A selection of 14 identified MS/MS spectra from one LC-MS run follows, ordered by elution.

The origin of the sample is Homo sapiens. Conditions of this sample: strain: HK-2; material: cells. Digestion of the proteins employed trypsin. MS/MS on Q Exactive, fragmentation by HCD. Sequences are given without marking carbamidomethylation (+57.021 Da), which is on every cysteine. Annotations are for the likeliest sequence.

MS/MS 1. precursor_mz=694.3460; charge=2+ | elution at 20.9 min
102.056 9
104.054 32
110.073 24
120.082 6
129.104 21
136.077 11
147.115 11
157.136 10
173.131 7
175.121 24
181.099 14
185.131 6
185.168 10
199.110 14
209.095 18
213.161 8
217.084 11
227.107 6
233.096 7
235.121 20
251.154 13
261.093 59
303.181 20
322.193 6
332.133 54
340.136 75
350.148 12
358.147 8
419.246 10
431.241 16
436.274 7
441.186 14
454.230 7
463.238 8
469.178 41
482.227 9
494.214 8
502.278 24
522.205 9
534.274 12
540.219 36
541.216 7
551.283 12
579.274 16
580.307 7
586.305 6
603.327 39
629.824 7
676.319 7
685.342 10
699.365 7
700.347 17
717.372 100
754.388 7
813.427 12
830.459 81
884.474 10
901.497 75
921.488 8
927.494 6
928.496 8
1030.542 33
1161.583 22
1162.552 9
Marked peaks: 175.121 [y1], 303.181 [y3], 431.241 [y4], 502.278 [y5], 603.327 [y6], 717.372 [y7], 830.459 [y8], 901.497 [y9], 1030.542 [y10], 1161.583 [y11], 629.824 [y12 2+], 227.107 [b2], 358.147 [b3], 586.305 [y6-NH3], 699.365 [y7-H2O], 700.347 [y7-NH3], 813.427 [y8-NH3], 884.474 [y9-NH3], 209.095 [b2-H2O], 340.136 [b3-H2O], 469.178 [b4-H2O], 540.219 [b5-H2O], 102.056 [a1], 199.110 [a2], 685.342 [precursor-H2O 2+], 157.136 [int AL-CO], 185.131 [int AL], 233.096 [int ME-CO], 261.093 [int ME], 332.133 [int MEA], 104.054 [immonium M]
Matches:
1. EPMEALNTAQGAR - confident, 99%
Modified residues: none
Species: Homo sapiens
Neutral mass: 1386.677 Da

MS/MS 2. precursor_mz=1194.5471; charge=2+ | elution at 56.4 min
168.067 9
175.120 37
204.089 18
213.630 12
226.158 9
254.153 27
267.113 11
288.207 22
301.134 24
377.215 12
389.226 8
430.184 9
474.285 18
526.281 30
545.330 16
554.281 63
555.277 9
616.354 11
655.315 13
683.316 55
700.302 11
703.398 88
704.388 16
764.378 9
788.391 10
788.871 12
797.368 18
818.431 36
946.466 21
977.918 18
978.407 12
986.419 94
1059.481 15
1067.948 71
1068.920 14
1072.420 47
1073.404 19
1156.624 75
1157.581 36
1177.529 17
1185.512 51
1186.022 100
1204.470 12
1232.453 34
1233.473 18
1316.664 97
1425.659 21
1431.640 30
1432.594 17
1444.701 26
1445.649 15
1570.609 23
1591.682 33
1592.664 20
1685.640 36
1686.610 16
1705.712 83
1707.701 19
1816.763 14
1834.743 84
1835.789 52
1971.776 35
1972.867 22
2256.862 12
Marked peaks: 175.120 [y1], 288.207 [y2], 474.285 [y3], 545.330 [y4], 616.354 [y5], 703.398 [y6], 818.431 [y7], 946.466 [y8], 1156.624 [y10], 1316.664 [y11], 1431.640 [y12], 1591.682 [y13], 1705.712 [y14], 986.419 [y16 2+], 1067.948 [y17 2+], 254.153 [b3], 554.281 [b5], 683.316 [b6], 797.368 [b7], 1072.420 [b9], 1232.453 [b10], 1685.640 [b14], 1816.763 [y15-H2O], 977.918 [y16-NH3 2+], 226.158 [a3], 526.281 [a5], 1185.512 [precursor-H2O 2+], 1186.022 [precursor-NH3 2+]
Matches:
1. GPVYHENCDCPLQDSAAWLR - confident, 99%
Modified residues: only the fixed ones
Species: Homo sapiens
Neutral mass: 2387.080 Da

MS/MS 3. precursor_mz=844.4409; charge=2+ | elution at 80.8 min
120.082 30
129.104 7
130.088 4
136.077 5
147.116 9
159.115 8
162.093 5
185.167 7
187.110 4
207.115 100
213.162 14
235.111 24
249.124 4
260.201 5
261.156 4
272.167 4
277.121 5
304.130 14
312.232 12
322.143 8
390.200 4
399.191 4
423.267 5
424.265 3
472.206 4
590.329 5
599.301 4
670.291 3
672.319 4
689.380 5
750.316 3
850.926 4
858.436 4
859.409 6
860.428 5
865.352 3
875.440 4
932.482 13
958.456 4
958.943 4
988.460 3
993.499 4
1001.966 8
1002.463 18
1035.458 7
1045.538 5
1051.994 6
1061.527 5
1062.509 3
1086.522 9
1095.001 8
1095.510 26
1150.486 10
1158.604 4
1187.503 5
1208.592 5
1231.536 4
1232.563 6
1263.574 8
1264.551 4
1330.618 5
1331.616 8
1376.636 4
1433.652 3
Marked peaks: 147.116 [y1], 390.200 [y3], 750.316 [y6], 865.352 [y7], 1035.458 [y9], 1150.486 [y10], 1263.574 [y11], 1376.636 [y12], 213.162 [b2], 312.232 [b3], 129.104 [y1-H2O], 130.088 [y1-NH3], 185.167 [a2]
Matches:
1. LVVIIDGLDACEQDK - confident, 99%
Modified residues: only the fixed ones
Species: Homo sapiens
Neutral mass: 1686.867 Da

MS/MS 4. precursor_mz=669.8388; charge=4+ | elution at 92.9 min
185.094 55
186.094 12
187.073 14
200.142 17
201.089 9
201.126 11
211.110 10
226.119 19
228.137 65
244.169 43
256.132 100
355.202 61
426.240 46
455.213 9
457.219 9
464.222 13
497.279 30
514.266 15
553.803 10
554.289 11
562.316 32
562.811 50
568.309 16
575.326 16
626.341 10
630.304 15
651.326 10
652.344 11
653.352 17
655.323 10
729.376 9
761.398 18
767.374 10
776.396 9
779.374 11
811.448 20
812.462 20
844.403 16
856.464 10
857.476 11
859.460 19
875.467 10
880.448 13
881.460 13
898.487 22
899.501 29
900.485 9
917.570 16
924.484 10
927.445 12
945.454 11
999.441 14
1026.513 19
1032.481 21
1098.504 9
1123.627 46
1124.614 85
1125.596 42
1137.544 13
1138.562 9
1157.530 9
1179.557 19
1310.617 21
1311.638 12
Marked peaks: 630.304 [y5], 729.376 [y6], 844.403 [y7], 945.454 [y8], 1032.481 [y9], 1179.557 [y10], 1310.617 [y11], 779.374 [y20 3+], 228.137 [b2], 927.445 [y8-H2O], 464.222 [y8-H2O 2+], 211.110 [b2-NH3], 200.142 [a2]
Matches:
1. LNLPESTHVEFVMFSTDVSHCVK - fairly confident, 90%
Modified residues: only the fixed ones
Species: Homo sapiens
Neutral mass: 2675.326 Da

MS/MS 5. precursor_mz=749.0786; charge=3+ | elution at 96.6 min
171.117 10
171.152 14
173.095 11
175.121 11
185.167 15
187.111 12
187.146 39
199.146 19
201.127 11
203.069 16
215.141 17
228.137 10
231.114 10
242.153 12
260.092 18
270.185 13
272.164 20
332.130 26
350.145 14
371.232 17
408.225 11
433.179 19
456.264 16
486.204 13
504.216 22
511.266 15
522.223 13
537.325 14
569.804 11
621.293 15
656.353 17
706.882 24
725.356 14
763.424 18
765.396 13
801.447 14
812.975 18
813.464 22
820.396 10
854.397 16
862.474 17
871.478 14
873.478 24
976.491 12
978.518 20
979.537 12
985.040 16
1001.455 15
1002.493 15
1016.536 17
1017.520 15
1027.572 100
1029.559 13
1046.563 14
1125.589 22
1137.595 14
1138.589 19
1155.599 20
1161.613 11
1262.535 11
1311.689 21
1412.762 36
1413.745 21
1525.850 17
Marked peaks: 801.447 [y6], 1027.572 [y8], 1155.599 [y9], 1311.689 [y11], 656.353 [y11 2+], 1412.762 [y12], 706.882 [y12 2+], 1525.850 [y13], 763.424 [y13 2+], 862.474 [y15 2+], 203.069 [b2], 522.223 [b5], 621.293 [b6], 1137.595 [y9-H2O], 1138.589 [y9-NH3], 569.804 [y9-NH3 2+], 332.130 [b3-H2O], 433.179 [b4-H2O], 504.216 [b5-H2O], 272.164 [int TAV], 371.232 [int TAVV]
Matches:
1. DSFTAVVITGVQPEHIQYLK - fairly confident, 90%
Modified residues: none
Species: Homo sapiens
Neutral mass: 2244.214 Da

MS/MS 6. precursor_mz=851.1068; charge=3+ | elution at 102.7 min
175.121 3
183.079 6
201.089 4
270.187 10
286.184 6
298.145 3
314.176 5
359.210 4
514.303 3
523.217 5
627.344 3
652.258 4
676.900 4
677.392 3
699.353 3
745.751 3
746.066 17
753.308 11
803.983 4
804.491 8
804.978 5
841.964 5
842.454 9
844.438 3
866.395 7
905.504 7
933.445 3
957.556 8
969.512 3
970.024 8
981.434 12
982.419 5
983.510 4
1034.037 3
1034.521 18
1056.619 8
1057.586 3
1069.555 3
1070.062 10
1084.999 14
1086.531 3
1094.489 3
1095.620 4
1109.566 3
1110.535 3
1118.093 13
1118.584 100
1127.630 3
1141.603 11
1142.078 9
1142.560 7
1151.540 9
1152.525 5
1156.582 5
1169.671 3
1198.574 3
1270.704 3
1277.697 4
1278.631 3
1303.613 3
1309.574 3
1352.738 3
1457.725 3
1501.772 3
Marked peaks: 175.121 [y1], 523.217 [y4], 652.258 [y5], 753.308 [y6], 866.395 [y7], 981.434 [y8], 1094.489 [y9], 1151.540 [y10], 1309.574 [y12], 933.445 [y17 2+], 1084.999 [y20 2+], 270.187 [b3], 1095.620 [b11]
Matches:
1. GVILTSDRPGVFSAGLDLTEMCGR - fairly confident, 90%
Modified residues: only the fixed ones
Species: Homo sapiens
Neutral mass: 2550.299 Da

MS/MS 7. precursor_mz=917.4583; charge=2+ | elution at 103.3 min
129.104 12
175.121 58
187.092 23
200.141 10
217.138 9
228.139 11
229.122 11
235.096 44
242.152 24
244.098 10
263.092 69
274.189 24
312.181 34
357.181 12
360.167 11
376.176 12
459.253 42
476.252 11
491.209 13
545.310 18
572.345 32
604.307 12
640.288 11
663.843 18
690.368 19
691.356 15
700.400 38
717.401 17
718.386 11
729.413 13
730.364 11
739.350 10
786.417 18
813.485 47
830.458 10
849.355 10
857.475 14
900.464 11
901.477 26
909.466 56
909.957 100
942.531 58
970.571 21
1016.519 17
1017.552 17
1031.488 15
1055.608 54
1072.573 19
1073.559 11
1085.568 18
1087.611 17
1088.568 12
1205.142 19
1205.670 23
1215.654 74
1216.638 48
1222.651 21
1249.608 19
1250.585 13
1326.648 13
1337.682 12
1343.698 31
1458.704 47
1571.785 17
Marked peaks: 175.121 [y1], 312.181 [y2], 459.253 [y3], 572.345 [y4], 700.400 [y5], 813.485 [y6], 942.531 [y7], 1055.608 [y8], 1215.654 [y9], 1343.698 [y10], 1458.704 [y11], 786.417 [y12 2+], 263.092 [b2], 376.176 [b3], 491.209 [b4], 663.843 [y10-NH3 2+], 235.096 [a2], 229.122 [int LD], 242.152 [int LQ], 244.098 [int DQ], 357.181 [int LDQ]
Matches:
1. MMLDQCLELQLFHR - confident, 99%
Modified residues: only the fixed ones
Species: Homo sapiens
Neutral mass: 1832.902 Da

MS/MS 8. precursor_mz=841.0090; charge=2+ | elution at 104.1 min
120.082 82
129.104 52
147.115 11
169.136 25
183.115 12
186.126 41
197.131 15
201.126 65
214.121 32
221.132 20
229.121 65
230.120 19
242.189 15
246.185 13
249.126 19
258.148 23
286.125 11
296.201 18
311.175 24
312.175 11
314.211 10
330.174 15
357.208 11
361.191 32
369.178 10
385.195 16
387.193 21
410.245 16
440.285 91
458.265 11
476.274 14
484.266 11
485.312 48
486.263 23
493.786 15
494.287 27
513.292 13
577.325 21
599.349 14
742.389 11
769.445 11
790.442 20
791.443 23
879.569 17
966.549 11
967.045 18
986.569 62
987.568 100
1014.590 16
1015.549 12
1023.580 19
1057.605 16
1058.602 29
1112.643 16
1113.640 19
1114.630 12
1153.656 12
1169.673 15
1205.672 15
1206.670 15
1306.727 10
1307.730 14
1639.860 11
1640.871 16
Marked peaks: 147.115 [y1], 485.312 [y4], 1112.643 [y10], 1169.673 [y11], 201.126 [b2], 314.211 [b3], 129.104 [y1-H2O], 242.189 [y2-H2O], 183.115 [b2-H2O], 296.201 [b3-H2O], 1113.640 [y10 isotope]
Matches:
1. VTLVVGASQDIIPQLK - fairly confident, 90%
Modified residues: none
Species: Homo sapiens
Neutral mass: 1680.003 Da

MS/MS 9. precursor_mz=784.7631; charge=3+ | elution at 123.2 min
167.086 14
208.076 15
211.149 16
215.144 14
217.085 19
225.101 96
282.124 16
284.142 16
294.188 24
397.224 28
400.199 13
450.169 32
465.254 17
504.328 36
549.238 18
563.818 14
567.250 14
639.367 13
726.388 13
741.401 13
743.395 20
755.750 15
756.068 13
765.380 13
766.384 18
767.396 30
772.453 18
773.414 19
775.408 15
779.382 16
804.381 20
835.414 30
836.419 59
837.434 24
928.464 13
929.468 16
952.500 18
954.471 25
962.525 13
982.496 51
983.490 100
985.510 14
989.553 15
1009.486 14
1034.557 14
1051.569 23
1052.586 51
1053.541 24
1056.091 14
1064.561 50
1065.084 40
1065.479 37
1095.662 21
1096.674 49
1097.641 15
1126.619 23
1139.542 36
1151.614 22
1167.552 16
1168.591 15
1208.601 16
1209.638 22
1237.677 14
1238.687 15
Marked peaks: 989.553 [y8], 1126.619 [y9], 563.818 [y9 2+], 741.401 [y12 2+], 962.525 [y16 2+], 1064.561 [y18 2+], 225.101 [b2], 282.124 [b3], 804.381 [b14 2+], 1208.601 [b11-H2O]
Matches:
1. SHGFDTLLQNLHEDLKPLFK - fairly confident, 90%
Modified residues: none
Species: Homo sapiens
Neutral mass: 2351.267 Da

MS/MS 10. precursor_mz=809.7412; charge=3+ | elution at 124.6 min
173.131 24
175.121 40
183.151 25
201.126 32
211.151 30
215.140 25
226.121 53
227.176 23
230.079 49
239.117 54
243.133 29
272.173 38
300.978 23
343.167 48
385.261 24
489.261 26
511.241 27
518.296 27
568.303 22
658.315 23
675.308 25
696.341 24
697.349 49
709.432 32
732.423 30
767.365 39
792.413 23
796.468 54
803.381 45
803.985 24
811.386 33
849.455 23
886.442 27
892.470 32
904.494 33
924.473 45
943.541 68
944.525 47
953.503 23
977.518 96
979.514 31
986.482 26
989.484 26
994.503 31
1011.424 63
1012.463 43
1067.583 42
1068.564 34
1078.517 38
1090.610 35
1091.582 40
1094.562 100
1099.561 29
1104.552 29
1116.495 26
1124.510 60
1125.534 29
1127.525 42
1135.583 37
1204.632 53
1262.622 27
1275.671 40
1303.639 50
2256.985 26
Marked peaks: 175.121 [y1], 696.341 [y6], 767.365 [y7], 977.518 [y9], 489.261 [y9 2+], 1303.639 [y12], 1011.424 [b8], 1124.510 [b9], 675.308 [b11 2+], 343.167 [y3-H2O], 239.117 [a2]
Matches:
1. HEYAFSFELPQTPLATSFEGR - fairly confident, 90%
Modified residues: none
Species: Homo sapiens
Neutral mass: 2426.202 Da

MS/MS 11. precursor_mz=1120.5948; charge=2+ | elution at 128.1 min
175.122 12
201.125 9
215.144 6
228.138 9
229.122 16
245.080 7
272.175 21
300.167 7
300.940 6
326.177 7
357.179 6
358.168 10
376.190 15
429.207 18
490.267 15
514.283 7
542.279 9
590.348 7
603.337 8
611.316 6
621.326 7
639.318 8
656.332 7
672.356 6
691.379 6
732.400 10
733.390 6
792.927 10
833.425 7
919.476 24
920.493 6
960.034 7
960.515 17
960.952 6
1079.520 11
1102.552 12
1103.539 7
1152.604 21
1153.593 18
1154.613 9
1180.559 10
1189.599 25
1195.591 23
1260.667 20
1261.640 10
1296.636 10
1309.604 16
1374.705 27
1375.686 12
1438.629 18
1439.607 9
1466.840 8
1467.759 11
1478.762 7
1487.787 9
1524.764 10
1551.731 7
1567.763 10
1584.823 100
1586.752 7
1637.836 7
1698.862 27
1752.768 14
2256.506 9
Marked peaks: 175.122 [y1], 490.267 [y4], 603.337 [y5], 732.400 [y6], 1102.552 [y9], 1189.599 [y10], 1260.667 [y11], 1374.705 [y12], 1487.787 [y13], 1584.823 [y14], 792.927 [y14 2+], 1698.862 [y15], 429.207 [b4], 542.279 [b5], 656.332 [b6], 1637.836 [b15], 357.179 [int ELN]
Matches:
1. LADELNPLNASQEIELSLDR - confident, 99%
Modified residues: none
Species: Homo sapiens
Neutral mass: 2239.175 Da

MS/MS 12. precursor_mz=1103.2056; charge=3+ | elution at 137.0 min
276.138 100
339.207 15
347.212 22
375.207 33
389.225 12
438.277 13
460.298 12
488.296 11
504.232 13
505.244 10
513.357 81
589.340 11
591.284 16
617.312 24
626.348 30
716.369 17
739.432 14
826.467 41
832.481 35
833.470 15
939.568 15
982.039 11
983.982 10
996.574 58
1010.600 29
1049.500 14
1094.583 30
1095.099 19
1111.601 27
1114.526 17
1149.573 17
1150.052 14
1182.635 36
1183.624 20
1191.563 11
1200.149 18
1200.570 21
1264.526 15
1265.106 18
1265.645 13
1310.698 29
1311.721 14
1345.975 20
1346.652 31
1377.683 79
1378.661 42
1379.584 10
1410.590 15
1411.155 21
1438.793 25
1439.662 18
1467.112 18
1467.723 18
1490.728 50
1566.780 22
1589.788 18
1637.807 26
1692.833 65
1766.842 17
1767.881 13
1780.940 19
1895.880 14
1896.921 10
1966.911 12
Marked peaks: 626.348 [y6], 739.432 [y7], 826.467 [y8], 939.568 [y9], 996.574 [y10], 1111.601 [y11], 1182.635 [y12], 1310.698 [y13], 983.982 [y19 2+], 1049.500 [y20 2+], 1149.573 [y22 2+], 276.138 [b3], 375.207 [b4], 488.296 [b5], 1094.583 [y11-NH3], 1191.563 [y23-NH3 2+], 347.212 [a4], 460.298 [a5]
Matches:
1. GFAVLEYETAEMAEEAQQQADGLSLGGSHLR - fairly confident, 90%
Modified residues: none
Species: Homo sapiens
Neutral mass: 3306.595 Da

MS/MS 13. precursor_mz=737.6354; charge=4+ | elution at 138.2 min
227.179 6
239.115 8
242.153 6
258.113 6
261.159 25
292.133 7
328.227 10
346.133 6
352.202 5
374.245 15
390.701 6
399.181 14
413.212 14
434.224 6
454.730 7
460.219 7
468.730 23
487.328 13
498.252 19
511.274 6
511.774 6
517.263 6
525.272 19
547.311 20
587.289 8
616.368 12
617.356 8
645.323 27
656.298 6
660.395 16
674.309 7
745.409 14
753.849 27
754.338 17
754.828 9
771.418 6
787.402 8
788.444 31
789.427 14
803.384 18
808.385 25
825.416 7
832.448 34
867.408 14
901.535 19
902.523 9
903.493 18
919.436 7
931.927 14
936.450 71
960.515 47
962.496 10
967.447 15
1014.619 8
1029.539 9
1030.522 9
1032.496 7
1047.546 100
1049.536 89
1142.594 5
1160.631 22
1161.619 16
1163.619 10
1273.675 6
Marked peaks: 434.224 [y3], 547.311 [y4], 660.395 [y5], 788.444 [y6], 901.535 [y7], 1014.619 [y8], 239.115 [b2], 352.202 [b3], 753.849 [b14 2+], 803.384 [b15 2+], 867.408 [b16 2+], 931.927 [b17 2+], 967.447 [b18 2+], 771.418 [y6-NH3]
Matches:
1. THLLSAAQGHMDEDVQEALLQIIQMR - fairly confident, 90%
Modified residues: none
Species: Homo sapiens
Neutral mass: 2946.512 Da
Looks chimeric with: NFHVFYQLLSGASEELLNK, 3+, precursor 737.06. Ions: 261.159 [y2], 374.245 [y3], 399.181 [b3], 487.328 [y4], 498.252 [b4], 616.368 [y5], 645.323 [b5], 808.385 [b6], 832.448 [y7], 903.493 [y8], 936.450 [b7], 960.515 [y9], 1047.546 [y10], 1049.536 [b8], 1160.631 [y11]

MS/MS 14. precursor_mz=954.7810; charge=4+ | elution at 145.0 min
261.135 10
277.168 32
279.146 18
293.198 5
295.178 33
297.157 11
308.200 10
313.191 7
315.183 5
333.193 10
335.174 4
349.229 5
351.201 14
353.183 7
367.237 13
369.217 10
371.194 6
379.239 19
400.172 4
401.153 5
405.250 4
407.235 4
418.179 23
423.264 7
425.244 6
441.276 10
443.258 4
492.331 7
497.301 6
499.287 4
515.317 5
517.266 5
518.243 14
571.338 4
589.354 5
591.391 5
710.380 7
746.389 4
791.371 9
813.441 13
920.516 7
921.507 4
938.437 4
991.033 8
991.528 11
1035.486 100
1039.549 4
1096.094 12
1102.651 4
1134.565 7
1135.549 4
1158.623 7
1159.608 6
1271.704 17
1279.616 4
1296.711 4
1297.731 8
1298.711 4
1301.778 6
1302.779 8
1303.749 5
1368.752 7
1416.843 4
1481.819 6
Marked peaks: 791.371 [y6], 938.437 [y7], 1035.486 [y8], 518.243 [y8 2+], 1134.565 [y9], 813.441 [y14 2+], 1158.623 [b10], 1271.704 [b11], 1368.752 [b12], 1481.819 [b13], 991.033 [b17 2+], 1039.549 [b18 2+], 1096.094 [b19 2+], 1159.608 [y20-NH3 2+], 308.200 [int PLP], 353.183 [int LQE-H2O], 371.194 [int LQE], 379.239 [int PPLA], 405.250 [int PLPP], 591.391 [int PPLALV], 710.380 [int PILQEE], 991.528 [b17 2+ isotope]
Matches:
1. IPSDLLDKEFLPILQEEPLPPLALVPFTEEEQR - fairly confident, 90%
Modified residues: none
Species: Homo sapiens
Neutral mass: 3815.095 Da